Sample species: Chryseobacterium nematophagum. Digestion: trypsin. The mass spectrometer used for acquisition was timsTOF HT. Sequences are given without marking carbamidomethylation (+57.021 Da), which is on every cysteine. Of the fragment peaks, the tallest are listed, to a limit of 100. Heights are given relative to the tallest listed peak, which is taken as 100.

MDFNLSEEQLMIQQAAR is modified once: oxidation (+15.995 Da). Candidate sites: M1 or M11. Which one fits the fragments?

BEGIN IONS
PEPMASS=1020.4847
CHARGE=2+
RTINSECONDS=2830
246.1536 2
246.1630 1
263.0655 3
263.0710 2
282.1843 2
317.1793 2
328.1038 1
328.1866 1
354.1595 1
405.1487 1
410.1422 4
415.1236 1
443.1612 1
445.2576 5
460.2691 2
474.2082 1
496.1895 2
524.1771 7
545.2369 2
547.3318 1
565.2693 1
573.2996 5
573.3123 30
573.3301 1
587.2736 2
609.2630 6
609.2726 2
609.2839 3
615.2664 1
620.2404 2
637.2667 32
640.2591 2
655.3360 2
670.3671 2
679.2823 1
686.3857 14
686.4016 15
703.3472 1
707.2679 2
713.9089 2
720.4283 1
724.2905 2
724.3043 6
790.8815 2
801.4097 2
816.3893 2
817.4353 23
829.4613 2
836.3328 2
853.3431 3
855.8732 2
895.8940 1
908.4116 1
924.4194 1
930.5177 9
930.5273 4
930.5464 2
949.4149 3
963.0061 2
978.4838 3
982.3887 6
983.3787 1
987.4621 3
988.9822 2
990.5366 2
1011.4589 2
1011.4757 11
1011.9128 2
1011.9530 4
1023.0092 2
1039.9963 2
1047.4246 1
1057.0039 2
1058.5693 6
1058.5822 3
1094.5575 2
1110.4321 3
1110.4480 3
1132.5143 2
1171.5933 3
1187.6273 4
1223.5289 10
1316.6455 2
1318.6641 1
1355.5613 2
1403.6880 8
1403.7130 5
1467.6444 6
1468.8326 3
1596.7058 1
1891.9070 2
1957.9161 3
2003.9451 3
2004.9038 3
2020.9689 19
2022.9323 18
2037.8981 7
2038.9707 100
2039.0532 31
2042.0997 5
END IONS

With the modification on M1 there is a fit to b5 at 637.2667, y7 at 817.4353 and b10 at 1223.5289; with it on M11 there is not. With the modification at M1, the peptide reads M(+15.99)DFNLSEEQLMIQQAAR.

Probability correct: 99%
Identified fragments: {"b5": 637.2667, "y5": 573.3123, "y7": 817.4353, "y6": 686.4016, "prec-18(2+)": 1011.4757, "b10": 1223.5289, "y8": 930.5177, "y12": 1403.6880, "b4": 524.1771, "b8": 982.3887, "b12": 1467.6444, "y4": 445.2576, "b3": 410.1422, "prec-17(2+)": 1011.9530, "y10": 1187.6273, "b7": 853.3431, "y9": 1058.5822, "b9": 1110.4480, "b2": 263.0710, "y11": 1316.6455, "y2": 246.1536, "b6": 724.2905, "a5": 609.2726, "b6-17": 707.2679, "b5-17": 620.2404, "a4": 496.1895}